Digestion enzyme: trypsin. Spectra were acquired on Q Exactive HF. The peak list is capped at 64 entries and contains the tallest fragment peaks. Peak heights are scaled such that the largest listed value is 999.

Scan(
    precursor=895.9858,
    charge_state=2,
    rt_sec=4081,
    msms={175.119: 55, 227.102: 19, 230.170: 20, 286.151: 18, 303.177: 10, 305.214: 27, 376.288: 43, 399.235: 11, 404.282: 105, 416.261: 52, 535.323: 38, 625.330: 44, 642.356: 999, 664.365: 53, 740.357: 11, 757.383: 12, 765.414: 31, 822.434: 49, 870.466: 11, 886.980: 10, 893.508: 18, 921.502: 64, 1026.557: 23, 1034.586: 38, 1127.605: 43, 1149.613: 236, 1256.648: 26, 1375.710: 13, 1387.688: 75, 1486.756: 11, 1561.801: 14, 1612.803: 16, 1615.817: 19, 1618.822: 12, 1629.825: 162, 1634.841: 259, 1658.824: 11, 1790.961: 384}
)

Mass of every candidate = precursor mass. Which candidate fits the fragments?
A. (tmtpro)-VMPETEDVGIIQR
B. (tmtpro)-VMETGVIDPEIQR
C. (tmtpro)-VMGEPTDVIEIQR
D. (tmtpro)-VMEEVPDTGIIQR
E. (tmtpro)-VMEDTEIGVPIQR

Select B ((tmtpro)-VMETGVIDPEIQR).

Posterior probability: 0.99
Peak assignments: y1 (175.119), PE internal (227.102), y2-NH3 (286.151), y2 (303.177), tag ion (305.214), a1 (376.288), y3-NH3 (399.235), b1 (404.282), y3 (416.261), b2 (535.323), y5-NH3 (625.330), y5 (642.356), b3 (664.365), y6-NH3 (740.357), y6 (757.383), b4 (765.414), b5 (822.434), y7 (870.466), parent-H2O^2 (886.980), a6 (893.508), b6 (921.502), y9 (1026.557), b7 (1034.586), y10 (1127.605), b8 (1149.613), y11 (1256.648), b10 (1375.710), y12 (1387.688), parent (1790.961)